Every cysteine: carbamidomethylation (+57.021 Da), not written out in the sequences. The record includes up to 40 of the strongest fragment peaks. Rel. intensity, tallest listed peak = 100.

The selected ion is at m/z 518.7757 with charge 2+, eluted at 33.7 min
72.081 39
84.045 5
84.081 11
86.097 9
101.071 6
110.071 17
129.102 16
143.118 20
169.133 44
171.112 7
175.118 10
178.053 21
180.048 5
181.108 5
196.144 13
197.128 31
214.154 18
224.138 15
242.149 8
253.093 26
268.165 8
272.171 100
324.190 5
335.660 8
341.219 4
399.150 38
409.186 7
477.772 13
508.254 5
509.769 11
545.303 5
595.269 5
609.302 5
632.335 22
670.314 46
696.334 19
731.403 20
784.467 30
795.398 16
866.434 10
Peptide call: QLVSTVSM[Oxidation]R
Match confidence: 99%
Next best: n/a
PTMs: oxidation on M8
Chemical formula: C42H77N13O15S
Monoisotopic mass: 1035.5383 Da
Error: -1.4 ppm
Backbone bonds with an ion: 6 of 8
Protein: Fructose-1,6-bisphosphatase (glpX, A0A9R0UD66)
Position in protein: 36-44
Taxon: Amycolatopsis mediterranei
Precursor neutral mass: 1035.537 Da
Peaks accounted for: immonium V 72.081, immonium Q-NH3 84.045, immonium L/I 86.097, a1 101.071, y1 175.118, a2 214.154, b2-H2O 224.138, b2 242.149, b3-NH3 324.190, b3 341.219, y3 409.186, y4 508.254, p-H2O^2+ 509.769, y5-CH4SO 545.303, y5 609.302, y6-CH4SO 632.335, y6 696.334, y7-CH4SO 731.403, y7 795.398

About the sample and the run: The biological material was derived from Amycolatopsis mediterranei S699. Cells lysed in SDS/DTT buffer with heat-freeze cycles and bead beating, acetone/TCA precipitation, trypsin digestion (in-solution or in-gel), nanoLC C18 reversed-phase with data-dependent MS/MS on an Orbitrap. Recorded for this sample: material: cells. Peptides were generated by digestion with trypsin. MS instrument: Q Exactive.